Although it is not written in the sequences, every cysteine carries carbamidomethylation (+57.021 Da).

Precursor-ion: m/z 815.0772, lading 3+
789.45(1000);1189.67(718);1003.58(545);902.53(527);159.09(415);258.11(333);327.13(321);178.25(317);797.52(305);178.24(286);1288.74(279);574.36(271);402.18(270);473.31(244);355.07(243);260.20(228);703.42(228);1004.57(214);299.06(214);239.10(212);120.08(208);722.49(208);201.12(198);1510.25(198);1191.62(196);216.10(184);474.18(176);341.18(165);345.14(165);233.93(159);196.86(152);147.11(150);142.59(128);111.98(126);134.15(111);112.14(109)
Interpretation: DTQEYFGNTVVWTLSQTGGVLK
Conf.: very high, 99%
Molecular formula: C110H167N27O36
Theoretical neutral mass: 2442.2067 Da
Bonds covered: 11 of 21
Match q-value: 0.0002
From protein: Peptidase M16 N-terminal domain-containing protein (ucr-2.2, Q22370)
Taxon: Caenorhabditis elegans
Residues whose order the peaks leave open: D1-Q3, Y5-V10, S15-Q16, G18-V20
Ion assignments: 147.11 = y1, 260.20 = y2, 473.31 = y5, 574.36 = y6, 789.45 = y8, 902.53 = y9, 1003.58 = y10, 1189.67 = y11, 1288.74 = y12, 345.14 = b3, 474.18 = b4, 327.13 = b3-18, 201.12 = int TV, 216.10 = int NT, 258.11 = int QE, 120.08 = F immonium, 159.09 = W immonium

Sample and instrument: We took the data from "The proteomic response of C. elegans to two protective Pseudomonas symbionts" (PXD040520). The sample analysed here came from Caenorhabditis elegans. The digesting enzyme was trypsin. Spectra from Orbitrap Fusion Lumos, fragmentation method HCD.